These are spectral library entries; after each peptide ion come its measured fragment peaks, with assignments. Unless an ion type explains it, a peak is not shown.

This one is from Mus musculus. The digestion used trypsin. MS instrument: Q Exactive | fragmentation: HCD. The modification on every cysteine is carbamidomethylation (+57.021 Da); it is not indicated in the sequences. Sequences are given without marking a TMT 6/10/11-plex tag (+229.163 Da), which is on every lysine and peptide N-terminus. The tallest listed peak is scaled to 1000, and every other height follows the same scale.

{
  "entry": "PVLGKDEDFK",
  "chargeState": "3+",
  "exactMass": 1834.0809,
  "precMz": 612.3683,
  "productMz": [102.055, 120.081, 230.171, 376.276, 398.298, 426.292, 511.381, 523.345, 534.845, 539.377, 596.399, 638.373, 648.863, 656.880, 705.404, 767.414, 882.445],
  "I": [71, 366, 1000, 210, 116, 162, 51, 369, 80, 81, 18, 20, 27, 153, 80, 74, 22],
  "label": ["immonium E", "immonium F", "whole tag", "y1", "a2", "b2", "a3", "y2", "b6(2+)", "b3", "b4", "y3", "y7(2+)", "b8(2+)", "y8(2+)", "y4", "y5"]
}
Chance of being right: 99%

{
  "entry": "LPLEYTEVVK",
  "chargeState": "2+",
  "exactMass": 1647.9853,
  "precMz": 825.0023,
  "productMz": [102.056, 136.076, 183.150, 211.145, 230.170, 231.098, 243.134, 315.260, 340.187, 343.255, 376.276, 440.308, 475.345, 503.252, 525.397, 553.392, 574.413, 654.438, 682.434, 685.446, 703.457, 733.342, 804.503, 845.498, 946.547, 967.569, 1075.590, 1096.605, 1174.661, 1273.719, 1306.748],
  "I": [12, 36, 76, 65, 1000, 11, 13, 303, 70, 337, 252, 21, 134, 26, 11, 33, 76, 18, 55, 14, 38, 16, 49, 15, 12, 55, 33, 19, 23, 13, 82],
  "label": ["immonium E", "immonium Y", "internal-PL-CO", "internal-PL", "whole tag", "internal-TE", "internal-LE", "a1", "internal-PLE", "b1", "y1", "b2", "y2", "internal-PLEY", "a3", "b3", "y3", "a4", "b4", "y4-H2O", "y4", "internal-PLEYTE", "y5", "b5", "b6", "y6", "b7", "y7", "b8", "b9", "y9"]
}
Chance of being right: 99%

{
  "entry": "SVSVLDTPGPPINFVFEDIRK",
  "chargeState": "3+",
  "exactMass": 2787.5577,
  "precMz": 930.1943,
  "productMz": [120.081, 155.082, 159.113, 183.149, 187.108, 195.113, 199.107, 211.144, 217.082, 229.119, 230.170, 252.134, 256.129, 270.193, 289.207, 308.197, 317.202, 323.234, 325.187, 349.187, 376.276, 380.748, 388.276, 398.260, 416.271, 422.240, 462.271, 475.308, 485.293, 503.303, 515.351, 532.379, 569.307, 574.377, 576.316, 584.361, 602.371, 628.435, 645.461, 687.461, 698.894, 715.455, 743.462, 760.488, 803.961, 804.464, 812.471, 830.482, 843.977, 844.478, 852.488, 852.990, 872.500, 880.998, 881.500, 889.534, 913.519, 980.051, 980.550, 1019.576, 1036.600, 1085.605, 1135.668, 1282.738, 1396.781, 1397.782, 1606.917, 1607.918],
  "I": [70, 204, 43, 69, 47, 52, 31, 37, 46, 70, 945, 94, 53, 47, 168, 120, 534, 480, 56, 72, 408, 49, 207, 76, 422, 148, 99, 89, 196, 744, 42, 53, 70, 231, 40, 262, 653, 128, 688, 34, 48, 330, 35, 80, 77, 85, 42, 1000, 60, 69, 254, 342, 44, 111, 138, 57, 110, 57, 121, 45, 143, 118, 85, 77, 91, 92, 84, 94],
  "label": ["immonium F", "internal-PG", "internal-VS-CO", "internal-PI-CO", "internal-VS", "internal-PP", "internal-TP", "internal-PI", "internal-DT", "internal-LD", "whole tag", "internal-PGP", "internal-TPG", "internal-IR", "a1", "internal-PPI", "b1", "y3(2+)", "internal-PIN", "internal-PGPP", "y1", "y4(2+)", "a2", "b2-H2O", "b2", "internal-PPIN", "internal-PGPPI", "a3", "b3-H2O", "b3", "y2-NH3", "y2", "internal-PPINF", "a4", "internal-PGPPIN", "b4-H2O", "b4", "y3-NH3", "y3", "a5", "y9(2+)", "b5", "y4-NH3", "y4", "y11(2+)", "y11(2+) iso1", "b6-H2O", "b6", "y12-NH3(2+)", "y12-NH3(2+) iso1", "y12(2+)", "y12(2+) iso1", "y5-NH3", "y13(2+)", "y13(2+) iso1", "y5", "b7-H2O", "y15(2+)", "y15(2+) iso1", "y6-NH3", "y6", "b9", "y7", "y8", "y9", "y9 iso1", "y11", "y11 iso1"]
}
Chance of being right: 99%